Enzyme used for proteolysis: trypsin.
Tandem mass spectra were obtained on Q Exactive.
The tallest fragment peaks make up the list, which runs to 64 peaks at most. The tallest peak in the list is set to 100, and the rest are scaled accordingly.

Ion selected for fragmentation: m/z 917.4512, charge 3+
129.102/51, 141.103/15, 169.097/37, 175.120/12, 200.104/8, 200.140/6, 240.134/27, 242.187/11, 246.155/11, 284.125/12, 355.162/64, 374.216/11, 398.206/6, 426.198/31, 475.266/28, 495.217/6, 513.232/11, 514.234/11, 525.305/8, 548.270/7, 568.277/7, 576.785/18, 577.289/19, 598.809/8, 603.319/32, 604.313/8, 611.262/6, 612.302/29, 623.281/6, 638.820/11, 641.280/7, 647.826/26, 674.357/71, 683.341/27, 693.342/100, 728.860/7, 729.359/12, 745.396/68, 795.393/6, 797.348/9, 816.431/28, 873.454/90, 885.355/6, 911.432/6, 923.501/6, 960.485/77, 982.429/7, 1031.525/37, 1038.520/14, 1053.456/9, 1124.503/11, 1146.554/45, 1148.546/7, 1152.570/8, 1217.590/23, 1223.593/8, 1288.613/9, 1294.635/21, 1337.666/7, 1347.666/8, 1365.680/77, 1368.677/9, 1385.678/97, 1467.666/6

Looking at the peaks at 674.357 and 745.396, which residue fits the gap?
A difference of 71.039 is observed; it matches alanine (A), residue mass 71.037.

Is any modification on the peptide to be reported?
No reportable modification.

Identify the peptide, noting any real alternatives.
KLPADAQQADGGAAAPAADASGAAAQTQAR, high

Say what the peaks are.
175.120: y1 +R
246.155: y2 +A
374.216: y3 +Q
475.266: y4 +T
603.319: y5 +Q
674.357: y6 +A
745.396: y7 +A
816.431: y8 +A
873.454: y9 +G
960.485: y10 +S
1031.525: y11 +A
1146.554: y12 +D
1217.590: y13 +A
1288.613: y14 +A
1385.678: y15 +P
693.342: y15++
728.860: y16++ +A
242.187: b2 +KL
525.305: b5 +PAD
923.501: b9
1038.520: b10 +D
548.270: b11++ +G
1152.570: b12 +G
576.785: b12++
1223.593: b13 +A
612.302: b13++
1294.635: b14 +A
647.826: b14++
1365.680: b15 +A
683.341: b15++
568.277: b12-NH3++
638.820: b14-H2O++
1347.666: b15-H2O
141.103: internal-PA-CO
169.097: internal-PA
200.104: internal-AQ
240.134: internal-AAP
284.125: internal-PAD
355.162: internal-PADA
426.198: internal-PAADA
513.232: internal-PAADAS
577.289: b12++ iso1
729.359: y16++ iso1

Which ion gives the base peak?
m/z 693.342 is due to y15++, that is, the last 15 residues (PAADASGAAAQTQAR), charge 2+.

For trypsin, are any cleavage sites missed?
Missed after K1; count 1.

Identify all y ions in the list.
y1, y2, y3, y4, y5, y6, y7, y8, y9, y10, y11, y12, y13, y14, y15 and y16.

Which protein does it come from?
Cytochrome c oxidase subunit 2 (BTH_I0426, Q2T1G5, Burkholderia thailandensis), residues 392 to 421.